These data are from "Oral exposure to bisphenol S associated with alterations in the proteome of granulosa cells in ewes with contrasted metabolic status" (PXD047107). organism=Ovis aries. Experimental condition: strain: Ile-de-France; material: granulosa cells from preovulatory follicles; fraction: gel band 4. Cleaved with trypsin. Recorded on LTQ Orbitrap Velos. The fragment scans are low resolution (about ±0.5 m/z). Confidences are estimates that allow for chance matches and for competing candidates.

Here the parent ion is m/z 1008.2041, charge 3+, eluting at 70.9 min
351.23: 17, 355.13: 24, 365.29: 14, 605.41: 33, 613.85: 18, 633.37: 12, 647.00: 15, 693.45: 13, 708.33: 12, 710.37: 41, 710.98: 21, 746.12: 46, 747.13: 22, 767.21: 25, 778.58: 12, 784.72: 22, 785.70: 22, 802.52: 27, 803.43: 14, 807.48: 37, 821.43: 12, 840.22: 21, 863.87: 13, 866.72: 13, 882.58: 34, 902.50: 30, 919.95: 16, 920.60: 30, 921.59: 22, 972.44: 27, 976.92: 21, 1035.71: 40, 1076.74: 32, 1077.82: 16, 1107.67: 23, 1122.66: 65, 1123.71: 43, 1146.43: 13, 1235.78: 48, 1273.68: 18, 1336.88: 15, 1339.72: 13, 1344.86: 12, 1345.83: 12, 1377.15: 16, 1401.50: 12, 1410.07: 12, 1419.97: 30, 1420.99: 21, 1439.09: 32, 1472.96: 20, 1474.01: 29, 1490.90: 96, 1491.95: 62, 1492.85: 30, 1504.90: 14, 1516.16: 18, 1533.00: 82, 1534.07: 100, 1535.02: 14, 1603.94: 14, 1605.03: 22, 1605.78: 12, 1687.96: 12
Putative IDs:
- VAAALTKAVGH[+57.0215]LDDLPGTLSDLSDLHAHK: 0.15
- [+57.0215]-VAAALTKAVGHLDDLPGTLSDLSDLHAHK: 0.10
- none of these: 0.75
Too few site-determining ions to place the modification firmly.
Precursor neutral mass: 3021.590 Da
Peak labels for the first candidate: 605.41 [y5]; 710.37 [b14^2]; 746.12 [y14^2]; 767.21 [b15^2]; 802.52 [y15^2]; 807.48 [y7]; 866.72 [y24^3]; 882.58 [b10]; 902.50 [y8-H2O]; 920.60 [y8]; 921.59 [y8+i]; 1035.71 [y9]; 1076.74 [b11]; 1077.82 [b11+i]; 1122.66 [y10]; 1123.71 [y10+i]; 1235.78 [y11]; 1336.88 [y12]; 1419.97 [b14]; 1420.99 [b14+i]; 1439.09 [b28^2]; 1490.90 [y14]; 1491.95 [y14+i]; 1533.00 [b15]; 1603.94 [y15]